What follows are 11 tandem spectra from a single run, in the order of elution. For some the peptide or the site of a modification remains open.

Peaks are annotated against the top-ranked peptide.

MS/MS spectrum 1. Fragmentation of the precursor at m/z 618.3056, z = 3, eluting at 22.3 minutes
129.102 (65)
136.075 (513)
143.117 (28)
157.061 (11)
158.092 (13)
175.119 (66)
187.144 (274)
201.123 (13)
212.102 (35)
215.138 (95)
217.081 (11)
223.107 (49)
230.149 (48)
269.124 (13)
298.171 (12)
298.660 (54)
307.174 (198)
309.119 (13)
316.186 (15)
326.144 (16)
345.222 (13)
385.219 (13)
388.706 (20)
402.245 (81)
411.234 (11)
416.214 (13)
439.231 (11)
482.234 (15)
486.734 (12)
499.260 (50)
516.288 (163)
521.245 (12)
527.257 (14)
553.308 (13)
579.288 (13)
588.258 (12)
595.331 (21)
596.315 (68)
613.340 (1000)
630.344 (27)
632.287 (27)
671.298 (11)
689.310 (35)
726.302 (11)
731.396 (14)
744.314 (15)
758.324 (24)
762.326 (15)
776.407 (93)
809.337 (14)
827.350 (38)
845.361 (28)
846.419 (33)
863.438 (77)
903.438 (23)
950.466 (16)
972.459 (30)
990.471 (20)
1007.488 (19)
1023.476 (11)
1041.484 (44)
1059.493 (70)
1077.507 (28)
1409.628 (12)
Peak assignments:
m/z 136.075: immonium Y
m/z 158.092: y1-NH3
m/z 175.119: y1
m/z 187.144: a2
m/z 212.102: internal PN
m/z 215.138: b2
m/z 217.081: internal TD
m/z 230.149: internal TK
m/z 269.124: internal PNG
m/z 298.660: y6-NH3++
m/z 307.174: y6++
m/z 316.186: b3
m/z 326.144: internal PNGG
m/z 345.222: y3
m/z 385.219: y4-NH3
m/z 388.706: y7++
m/z 402.245: y4
m/z 416.214: internal TKGE
m/z 439.231: internal PNGGL
m/z 486.734: b10-H2O++
m/z 499.260: y5-NH3
m/z 516.288: y5
m/z 596.315: y6-NH3
m/z 613.340: y6
m/z 630.344: b6
m/z 731.396: b7
m/z 776.407: y7
m/z 846.419: b8
m/z 863.438: y8
m/z 903.438: b9
m/z 950.466: y9
m/z 972.459: b10-H2O
m/z 990.471: b10
m/z 1007.488: y10
m/z 1059.493: b11-H2O
m/z 1077.507: b11
m/z 1409.628: y14
Best hit: TLTKGETDGSSYPNGGLR
Estimated confidence: high, 99%

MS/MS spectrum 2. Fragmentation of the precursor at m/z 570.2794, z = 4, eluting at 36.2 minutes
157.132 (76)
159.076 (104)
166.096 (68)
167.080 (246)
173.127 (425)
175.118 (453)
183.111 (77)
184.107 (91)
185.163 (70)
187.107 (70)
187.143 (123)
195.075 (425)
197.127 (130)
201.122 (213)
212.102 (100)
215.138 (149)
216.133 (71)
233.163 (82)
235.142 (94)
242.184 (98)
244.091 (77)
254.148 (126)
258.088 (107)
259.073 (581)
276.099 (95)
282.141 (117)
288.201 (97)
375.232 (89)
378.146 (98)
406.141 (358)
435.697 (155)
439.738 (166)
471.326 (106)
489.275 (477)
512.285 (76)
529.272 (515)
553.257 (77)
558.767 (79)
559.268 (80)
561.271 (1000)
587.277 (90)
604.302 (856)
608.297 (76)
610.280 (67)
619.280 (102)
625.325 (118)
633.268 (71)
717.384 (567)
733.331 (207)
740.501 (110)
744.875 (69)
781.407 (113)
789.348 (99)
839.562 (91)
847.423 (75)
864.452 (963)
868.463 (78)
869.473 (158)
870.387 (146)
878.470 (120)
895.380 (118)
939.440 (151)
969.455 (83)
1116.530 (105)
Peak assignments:
m/z 175.118: y1
m/z 187.143: a2
m/z 197.127: b2-H2O
m/z 215.138: b2
m/z 435.697: y8++
m/z 558.767: y10++
m/z 559.268: y10++ isotope
m/z 608.297: y11++
m/z 733.331: y7
m/z 870.387: y8
m/z 969.455: y9
m/z 1116.530: y10
Best hit: ITQYSQAGDVVFVHYSGHGGR
Estimated confidence: fairly high, 90%

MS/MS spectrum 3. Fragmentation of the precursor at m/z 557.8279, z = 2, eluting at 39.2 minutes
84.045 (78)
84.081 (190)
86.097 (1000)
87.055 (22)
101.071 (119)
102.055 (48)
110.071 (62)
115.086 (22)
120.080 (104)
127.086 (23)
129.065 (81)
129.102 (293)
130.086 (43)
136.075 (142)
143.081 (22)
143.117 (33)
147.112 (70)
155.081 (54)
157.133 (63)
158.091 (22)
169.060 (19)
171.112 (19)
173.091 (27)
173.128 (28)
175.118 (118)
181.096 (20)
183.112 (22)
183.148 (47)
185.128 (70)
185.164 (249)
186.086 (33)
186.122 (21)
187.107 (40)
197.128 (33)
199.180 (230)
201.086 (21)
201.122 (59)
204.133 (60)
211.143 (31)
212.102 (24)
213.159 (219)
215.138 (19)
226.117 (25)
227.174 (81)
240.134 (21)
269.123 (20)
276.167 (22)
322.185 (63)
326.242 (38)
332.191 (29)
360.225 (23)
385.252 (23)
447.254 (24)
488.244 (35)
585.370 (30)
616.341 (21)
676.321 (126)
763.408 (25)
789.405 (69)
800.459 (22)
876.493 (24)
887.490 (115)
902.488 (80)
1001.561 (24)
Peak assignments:
m/z 84.045: immonium Q-NH3
m/z 84.081: immonium K-NH3
m/z 86.097: immonium L/I
m/z 101.071: immonium Q
m/z 129.102: y1-H2O
m/z 130.086: y1-NH3
m/z 147.112: y1
m/z 157.133: a2
m/z 185.128: b2
m/z 186.122: y2-H2O
m/z 187.107: y2-NH3
m/z 204.133: y2
m/z 332.191: y3
m/z 447.254: b7-H2O++
m/z 1001.561: y8
Best hit: LAQWRKQGK
Estimated confidence: medium, 65%
Probable co-eluting peptide: GAAGSTYSVLFKPTDR, 3+, precursor 557.29. Ions: b2 129.065, y1 175.118, y4 488.244, y5 616.341, y6 763.408, y7 876.493

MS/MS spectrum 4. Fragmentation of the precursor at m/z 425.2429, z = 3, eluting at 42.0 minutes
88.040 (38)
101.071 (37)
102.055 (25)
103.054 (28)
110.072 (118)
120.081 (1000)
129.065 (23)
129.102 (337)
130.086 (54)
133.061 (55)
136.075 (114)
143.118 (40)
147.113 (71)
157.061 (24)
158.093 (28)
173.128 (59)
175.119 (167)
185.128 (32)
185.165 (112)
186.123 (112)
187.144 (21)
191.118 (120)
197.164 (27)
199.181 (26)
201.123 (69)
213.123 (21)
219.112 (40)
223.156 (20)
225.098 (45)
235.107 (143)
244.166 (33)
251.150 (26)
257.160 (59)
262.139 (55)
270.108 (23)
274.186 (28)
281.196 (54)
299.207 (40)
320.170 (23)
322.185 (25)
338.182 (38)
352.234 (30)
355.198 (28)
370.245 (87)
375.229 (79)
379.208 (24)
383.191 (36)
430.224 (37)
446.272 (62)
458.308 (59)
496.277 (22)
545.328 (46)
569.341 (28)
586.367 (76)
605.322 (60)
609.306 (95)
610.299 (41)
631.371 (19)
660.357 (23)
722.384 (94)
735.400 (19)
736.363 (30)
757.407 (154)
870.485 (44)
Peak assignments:
m/z 88.040: immonium D
m/z 120.081: immonium F
m/z 129.102: y1-H2O
m/z 130.086: y1-NH3
m/z 147.113: y1
m/z 191.118: a2
m/z 219.112: b2
m/z 257.160: internal AGK
m/z 262.139: y2
m/z 270.108: internal PDG
m/z 299.207: internal GKL
m/z 370.245: internal AGKL
m/z 379.208: y7++
m/z 383.191: internal LPDG
m/z 496.277: internal PDGLL
m/z 545.328: y5
m/z 660.357: y6
m/z 757.407: y7
m/z 870.485: y8
Best hit: FAGKLPDGLLDK
Estimated confidence: high, 99%

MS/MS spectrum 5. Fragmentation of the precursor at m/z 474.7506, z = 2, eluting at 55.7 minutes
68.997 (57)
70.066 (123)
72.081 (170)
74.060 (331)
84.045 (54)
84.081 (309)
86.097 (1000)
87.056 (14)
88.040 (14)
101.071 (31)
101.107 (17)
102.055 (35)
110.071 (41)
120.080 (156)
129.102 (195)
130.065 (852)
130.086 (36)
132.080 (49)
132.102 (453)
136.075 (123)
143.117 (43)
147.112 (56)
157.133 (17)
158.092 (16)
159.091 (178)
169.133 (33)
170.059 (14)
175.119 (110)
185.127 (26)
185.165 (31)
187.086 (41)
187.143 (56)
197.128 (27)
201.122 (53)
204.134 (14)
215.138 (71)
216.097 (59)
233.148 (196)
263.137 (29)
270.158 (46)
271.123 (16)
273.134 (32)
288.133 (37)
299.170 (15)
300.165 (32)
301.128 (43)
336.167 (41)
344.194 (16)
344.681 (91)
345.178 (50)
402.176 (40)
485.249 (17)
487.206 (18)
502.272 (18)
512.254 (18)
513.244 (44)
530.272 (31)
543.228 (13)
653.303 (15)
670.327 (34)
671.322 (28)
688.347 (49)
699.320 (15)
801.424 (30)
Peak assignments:
m/z 74.060: immonium T
m/z 84.081: immonium K-NH3
m/z 86.097: immonium L/I
m/z 87.056: immonium N
m/z 101.107: a1
m/z 132.102: y1
m/z 159.091: immonium W
m/z 215.138: y2-H2O
m/z 233.148: y2
m/z 344.194: b3
m/z 402.176: internal TNW
m/z 487.206: internal NWW
m/z 512.254: b4-H2O
m/z 513.244: b4-NH3
m/z 530.272: b4
m/z 699.320: b5-NH3
Best hit: KTNWWTL
Estimated confidence: fairly high, 95%

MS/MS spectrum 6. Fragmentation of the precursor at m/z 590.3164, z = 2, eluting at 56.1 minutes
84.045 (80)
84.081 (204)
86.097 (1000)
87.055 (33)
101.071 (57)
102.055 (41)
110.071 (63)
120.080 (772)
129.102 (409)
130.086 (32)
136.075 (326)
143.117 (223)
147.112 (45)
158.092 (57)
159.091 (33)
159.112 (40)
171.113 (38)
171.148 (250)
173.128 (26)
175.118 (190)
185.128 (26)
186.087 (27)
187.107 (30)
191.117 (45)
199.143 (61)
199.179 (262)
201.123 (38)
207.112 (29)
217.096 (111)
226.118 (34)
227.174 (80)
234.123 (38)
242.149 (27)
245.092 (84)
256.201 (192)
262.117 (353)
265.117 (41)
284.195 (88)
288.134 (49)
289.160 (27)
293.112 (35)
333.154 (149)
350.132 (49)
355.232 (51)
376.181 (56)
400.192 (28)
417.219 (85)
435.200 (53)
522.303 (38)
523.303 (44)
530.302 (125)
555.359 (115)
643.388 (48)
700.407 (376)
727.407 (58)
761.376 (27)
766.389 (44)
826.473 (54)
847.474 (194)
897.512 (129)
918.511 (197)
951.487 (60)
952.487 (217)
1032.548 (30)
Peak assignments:
m/z 84.045: immonium Q-NH3
m/z 86.097: immonium L/I
m/z 87.055: immonium N
m/z 101.071: immonium Q
m/z 120.080: immonium F
m/z 143.117: internal GL-CO
m/z 158.092: y1-NH3
m/z 171.113: internal GL
m/z 175.118: y1
m/z 186.087: internal NA
m/z 199.179: internal LI-CO
m/z 227.174: internal LI
m/z 234.123: a2
m/z 242.149: internal IQ
m/z 245.092: b2-NH3
m/z 262.117: b2
m/z 284.195: internal GLI
m/z 289.160: y2
m/z 333.154: b3
m/z 355.232: internal LIQ
m/z 400.192: y3-NH3
m/z 417.219: y3
m/z 530.302: y4
m/z 643.388: y5
m/z 700.407: y6
m/z 847.474: y7
m/z 918.511: y8
m/z 1032.548: y9
Best hit: FNAFGLIQNR
Estimated confidence: high, 99%

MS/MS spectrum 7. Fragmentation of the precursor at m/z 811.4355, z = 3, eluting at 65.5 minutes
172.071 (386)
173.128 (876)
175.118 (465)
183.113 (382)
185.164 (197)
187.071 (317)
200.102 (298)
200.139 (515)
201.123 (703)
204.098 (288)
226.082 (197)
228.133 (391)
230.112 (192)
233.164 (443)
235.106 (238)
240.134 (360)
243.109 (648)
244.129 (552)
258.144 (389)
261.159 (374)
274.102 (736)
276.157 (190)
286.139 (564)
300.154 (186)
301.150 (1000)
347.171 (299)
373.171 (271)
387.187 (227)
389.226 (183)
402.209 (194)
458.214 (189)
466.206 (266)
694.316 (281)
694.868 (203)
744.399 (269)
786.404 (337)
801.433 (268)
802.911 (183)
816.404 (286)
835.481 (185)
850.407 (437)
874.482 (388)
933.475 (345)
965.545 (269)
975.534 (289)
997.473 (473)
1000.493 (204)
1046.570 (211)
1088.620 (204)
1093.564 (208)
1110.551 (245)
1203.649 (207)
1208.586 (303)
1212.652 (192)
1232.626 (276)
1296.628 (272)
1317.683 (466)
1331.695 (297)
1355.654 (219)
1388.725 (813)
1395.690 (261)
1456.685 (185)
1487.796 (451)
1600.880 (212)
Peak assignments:
m/z 173.128: a2
m/z 183.113: b2-H2O
m/z 201.123: b2
m/z 240.134: b3-H2O
m/z 258.144: b3
m/z 274.102: internal TGD
m/z 276.157: y2
m/z 286.139: internal GDL
m/z 300.154: internal DLA
m/z 347.171: internal AQF
m/z 373.171: b4
m/z 387.187: internal EKE
m/z 694.868: y12++
m/z 744.399: y13++
m/z 874.482: y7
m/z 975.534: y8
m/z 1088.620: y9
m/z 1203.649: y10
m/z 1317.683: y11
m/z 1388.725: y12
m/z 1487.796: y13
m/z 1600.880: y14
Best hit: VTGDLAQFLVANDLTEKEVIEK
Estimated confidence: high, 99%

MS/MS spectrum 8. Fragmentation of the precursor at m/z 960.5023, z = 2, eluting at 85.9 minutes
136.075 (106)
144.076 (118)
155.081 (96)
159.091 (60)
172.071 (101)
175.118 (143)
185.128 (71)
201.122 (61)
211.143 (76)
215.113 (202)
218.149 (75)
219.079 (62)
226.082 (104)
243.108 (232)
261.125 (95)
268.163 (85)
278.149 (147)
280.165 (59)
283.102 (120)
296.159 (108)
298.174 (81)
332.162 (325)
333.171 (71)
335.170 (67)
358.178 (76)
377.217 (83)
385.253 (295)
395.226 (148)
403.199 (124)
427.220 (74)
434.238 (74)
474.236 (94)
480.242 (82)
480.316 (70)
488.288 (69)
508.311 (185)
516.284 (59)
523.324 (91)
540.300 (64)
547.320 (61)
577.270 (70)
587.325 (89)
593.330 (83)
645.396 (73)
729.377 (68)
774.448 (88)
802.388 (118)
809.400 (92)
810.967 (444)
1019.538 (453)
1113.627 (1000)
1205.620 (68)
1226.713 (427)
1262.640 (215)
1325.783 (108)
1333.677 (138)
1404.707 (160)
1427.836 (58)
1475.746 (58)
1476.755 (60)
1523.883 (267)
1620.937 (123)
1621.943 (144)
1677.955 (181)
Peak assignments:
m/z 159.091: immonium W
m/z 185.128: b2
m/z 201.122: y2-NH3
m/z 218.149: y2
m/z 268.163: b3-CH4SO
m/z 280.165: internal PLS-H2O
m/z 298.174: internal PLS
m/z 332.162: b3
m/z 333.171: y3
m/z 403.199: internal AM(+15.99)LA
m/z 427.220: internal PLSE
m/z 480.242: y4
m/z 488.288: a5
m/z 516.284: b5
m/z 523.324: b6-CH4SO
m/z 540.300: internal PLSEL
m/z 587.325: b6
m/z 593.330: y5
m/z 729.377: y14-H2O++
m/z 809.400: y7
m/z 1019.538: y9
m/z 1205.620: y10
m/z 1262.640: y11
m/z 1333.677: y12
m/z 1404.707: y13
m/z 1475.746: y14
m/z 1476.755: y14 isotope
Best hit: LAM(+15.99)LAAAGWPLSELFDAK
Estimated confidence: high, 99%

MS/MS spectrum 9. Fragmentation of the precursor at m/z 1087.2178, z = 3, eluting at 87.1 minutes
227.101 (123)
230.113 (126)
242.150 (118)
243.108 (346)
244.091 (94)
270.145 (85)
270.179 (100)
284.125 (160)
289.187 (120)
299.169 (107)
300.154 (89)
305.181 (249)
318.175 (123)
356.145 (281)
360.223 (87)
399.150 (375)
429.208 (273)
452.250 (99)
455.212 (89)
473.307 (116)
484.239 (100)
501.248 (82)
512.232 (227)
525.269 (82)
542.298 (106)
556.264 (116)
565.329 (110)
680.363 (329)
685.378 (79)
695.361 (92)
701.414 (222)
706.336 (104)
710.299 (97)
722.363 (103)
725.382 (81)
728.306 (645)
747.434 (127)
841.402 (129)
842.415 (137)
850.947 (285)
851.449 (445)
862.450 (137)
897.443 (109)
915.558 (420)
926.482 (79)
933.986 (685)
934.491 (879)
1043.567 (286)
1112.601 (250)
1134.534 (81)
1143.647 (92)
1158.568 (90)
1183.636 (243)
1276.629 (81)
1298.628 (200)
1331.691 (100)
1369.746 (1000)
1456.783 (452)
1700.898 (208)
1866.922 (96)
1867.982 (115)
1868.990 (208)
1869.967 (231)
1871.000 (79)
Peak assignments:
m/z 242.150: internal GAL
m/z 284.125: b3-NH3
m/z 289.187: y3
m/z 300.154: internal ALD
m/z 356.145: internal PEE
m/z 360.223: y4
m/z 429.208: b4
m/z 455.212: internal PEEV
m/z 473.307: y5
m/z 525.269: b5-NH3
m/z 542.298: b5
m/z 685.378: y13++
m/z 701.414: y7
m/z 915.558: y9
m/z 926.482: y17-H2O++
m/z 1143.647: y11
m/z 1369.746: y13
m/z 1456.783: y14
m/z 1869.967: y17
Best hit: SVNQIQSNYGALDWNLSPEEVTILDLAAAK
Estimated confidence: fairly high, 90%

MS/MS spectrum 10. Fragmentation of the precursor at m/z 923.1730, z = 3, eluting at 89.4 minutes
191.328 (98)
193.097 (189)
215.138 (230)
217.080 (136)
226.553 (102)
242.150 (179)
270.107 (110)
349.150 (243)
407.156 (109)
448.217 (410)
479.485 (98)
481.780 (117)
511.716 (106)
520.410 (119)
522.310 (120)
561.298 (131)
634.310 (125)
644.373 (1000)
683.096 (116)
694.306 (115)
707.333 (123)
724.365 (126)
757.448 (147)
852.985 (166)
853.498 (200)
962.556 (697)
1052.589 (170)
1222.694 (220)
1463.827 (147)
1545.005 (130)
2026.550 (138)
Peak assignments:
m/z 215.138: b2
m/z 407.156: internal YDQ
m/z 644.373: y6
m/z 757.448: y7
m/z 852.985: y16++
m/z 1052.589: y10
m/z 1222.694: y12
m/z 1463.827: y14
Best hit: TITDLYDQLLQLQGLSAHLPALTSR
Estimated confidence: fairly high, 90%

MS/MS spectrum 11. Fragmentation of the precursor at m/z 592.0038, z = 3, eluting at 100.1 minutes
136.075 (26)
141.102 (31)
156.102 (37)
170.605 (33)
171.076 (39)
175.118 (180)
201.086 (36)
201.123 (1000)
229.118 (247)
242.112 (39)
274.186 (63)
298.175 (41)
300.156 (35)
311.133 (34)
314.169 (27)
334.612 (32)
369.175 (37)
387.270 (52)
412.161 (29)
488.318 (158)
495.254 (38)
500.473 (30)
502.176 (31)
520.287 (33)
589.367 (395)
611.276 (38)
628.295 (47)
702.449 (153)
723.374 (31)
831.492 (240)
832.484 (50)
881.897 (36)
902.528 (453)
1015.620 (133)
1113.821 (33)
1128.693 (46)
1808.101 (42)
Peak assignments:
m/z 175.118: y1
m/z 201.086: internal AE
m/z 201.123: a2
m/z 229.118: b2
m/z 274.186: y2
m/z 300.156: b3
m/z 314.169: internal LAE
m/z 369.175: b4-H2O
m/z 387.270: y3
m/z 488.318: y4
m/z 589.367: y5
m/z 628.295: b7-H2O
m/z 702.449: y6
m/z 831.492: y7
m/z 902.528: y8
m/z 1015.620: y9
m/z 1128.693: y10
Best hit: DIASTSALLAELTTLVR
Estimated confidence: high, 99%

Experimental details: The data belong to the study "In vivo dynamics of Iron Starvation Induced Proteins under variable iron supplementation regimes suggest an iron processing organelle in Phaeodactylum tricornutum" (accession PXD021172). The specimen is from Phaeodactylum tricornutum. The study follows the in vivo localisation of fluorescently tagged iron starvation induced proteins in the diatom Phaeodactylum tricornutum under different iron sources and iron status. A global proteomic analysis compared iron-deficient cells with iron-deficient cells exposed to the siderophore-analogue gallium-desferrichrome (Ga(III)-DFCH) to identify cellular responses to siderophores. Recorded for this sample: material: cells. For digestion, trypsin was used. Data acquired on Q Exactive Plus.